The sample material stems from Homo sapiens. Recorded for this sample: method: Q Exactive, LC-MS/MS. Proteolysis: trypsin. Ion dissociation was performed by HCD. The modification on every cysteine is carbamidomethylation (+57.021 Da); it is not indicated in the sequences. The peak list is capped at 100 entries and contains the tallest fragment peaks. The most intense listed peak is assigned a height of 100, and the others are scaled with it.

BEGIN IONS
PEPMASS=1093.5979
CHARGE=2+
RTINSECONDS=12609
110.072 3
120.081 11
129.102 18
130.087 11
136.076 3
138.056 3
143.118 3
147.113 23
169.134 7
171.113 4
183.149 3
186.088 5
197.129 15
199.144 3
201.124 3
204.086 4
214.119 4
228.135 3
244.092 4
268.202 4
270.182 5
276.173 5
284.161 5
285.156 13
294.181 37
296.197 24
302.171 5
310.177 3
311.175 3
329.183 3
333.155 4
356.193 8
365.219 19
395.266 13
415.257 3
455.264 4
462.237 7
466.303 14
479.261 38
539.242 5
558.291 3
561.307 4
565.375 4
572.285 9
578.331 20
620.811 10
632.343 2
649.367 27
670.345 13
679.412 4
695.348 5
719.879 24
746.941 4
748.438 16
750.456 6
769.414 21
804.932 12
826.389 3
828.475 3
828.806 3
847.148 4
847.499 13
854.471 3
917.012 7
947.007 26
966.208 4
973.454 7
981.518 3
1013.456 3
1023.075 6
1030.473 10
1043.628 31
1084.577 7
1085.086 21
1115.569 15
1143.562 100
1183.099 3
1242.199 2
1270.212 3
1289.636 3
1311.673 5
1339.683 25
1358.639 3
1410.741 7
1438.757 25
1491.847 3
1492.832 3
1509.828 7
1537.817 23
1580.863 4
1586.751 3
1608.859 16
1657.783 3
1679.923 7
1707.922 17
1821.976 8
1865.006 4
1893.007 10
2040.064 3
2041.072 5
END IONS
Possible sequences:
* (-17.03)-QIENARMFGIPVVVAVNAFK: 0.99
Modifications: cyclisation to pyroglutamate on the N-terminus | Elemental formula: C101H160N26O26S | Source protein: C-1-tetrahydrofolate synthase, cytoplasmic (MTHFD1, P11586) | Position in protein: 741-760 | Protein's organism: Homo sapiens | Neutral mass: 2185.181 Da | Residues the ladder does not order: Q1-E3, N4-A5
Explained peaks:
120.081  immonium F
129.102  y1-H2O
130.087  y1-NH3
143.118  internal GI-CO
147.113  y1
171.113  internal GI
186.088  internal NA
197.129  a2
199.144  internal VV
214.119  internal VN
244.092  internal EN
270.182  internal VVA
276.173  y2-H2O
285.156  internal AVN
294.181  y2
296.197  internal PVV
333.155  internal NAF
356.193  internal AVNA
365.219  y3
395.266  internal PVVV
462.237  y4-NH3
466.303  internal PVVVA
479.261  y4
539.242  b5
561.307  y5-NH3
565.375  internal PVVVAV
572.285  b10++
578.331  y5
620.811  b11++
632.343  y6-NH3
649.367  y6
670.345  b12++
695.348  b6
719.879  b13++
748.438  y7
769.414  b14++
804.932  b15++
826.389  b7
847.499  y8
854.471  b16++
917.012  y17++
947.007  b18++
973.454  b8
1013.456  b9-NH3
1030.473  b9
1043.628  y10
1085.086  parent-NH3++
1115.569  a10
1143.562  b10
1339.683  b12
1438.757  b13
1491.847  y14
1509.828  a14
1537.817  b14
1580.863  a15
1608.859  b15
1679.923  a16
1707.922  b16
1821.976  b17
1865.006  a18
1893.007  b18
2040.064  b19
2041.072  b19 isotope